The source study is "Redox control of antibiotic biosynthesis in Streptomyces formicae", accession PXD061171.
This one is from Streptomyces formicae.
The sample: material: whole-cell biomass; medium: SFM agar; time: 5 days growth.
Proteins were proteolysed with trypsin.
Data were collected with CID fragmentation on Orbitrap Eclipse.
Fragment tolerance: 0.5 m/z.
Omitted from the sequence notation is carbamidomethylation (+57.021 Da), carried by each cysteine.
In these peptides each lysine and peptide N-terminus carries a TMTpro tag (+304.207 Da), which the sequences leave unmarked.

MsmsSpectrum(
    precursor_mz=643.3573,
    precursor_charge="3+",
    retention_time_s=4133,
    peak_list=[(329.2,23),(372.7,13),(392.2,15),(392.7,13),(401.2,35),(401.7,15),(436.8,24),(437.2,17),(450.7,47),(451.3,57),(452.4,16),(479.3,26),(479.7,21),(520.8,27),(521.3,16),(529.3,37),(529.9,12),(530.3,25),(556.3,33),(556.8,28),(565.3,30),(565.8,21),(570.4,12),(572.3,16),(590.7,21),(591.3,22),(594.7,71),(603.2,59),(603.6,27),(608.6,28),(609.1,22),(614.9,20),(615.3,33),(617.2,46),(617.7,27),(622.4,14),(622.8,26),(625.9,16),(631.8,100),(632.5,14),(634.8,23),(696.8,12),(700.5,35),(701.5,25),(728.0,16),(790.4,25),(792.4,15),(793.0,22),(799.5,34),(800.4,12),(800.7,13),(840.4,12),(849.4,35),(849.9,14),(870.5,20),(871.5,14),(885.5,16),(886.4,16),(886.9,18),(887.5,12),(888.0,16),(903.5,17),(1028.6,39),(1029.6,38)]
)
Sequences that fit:
1. SHQSGVGTAVQNLLGR (confidence 99%)
Mods: only the fixed ones
Chemical formula: C75[13C]7H139N25[15N]2O26
Theoretical neutral mass: 1927.0560 Da
Mass error: -3.1 ppm
Matched intensity: 29%
Identified fragments:
b(6)++ 450.7
y(10) 1028.6
b(2) 529.3
b(5)++ 401.2
b(14)++ 849.4
y(6) 700.5
y(7) 799.5
b(9)++ 565.3
b(7)++ 479.3
b(3)++ 329.2
y(8) 870.5
b(10)++ 614.9
y(5) 572.3
b(13)++ 792.4
b(1) 392.2
y(8) M+1 871.5
b(4)++ 372.7
b(8)++ 529.9
y(7) M+1 800.4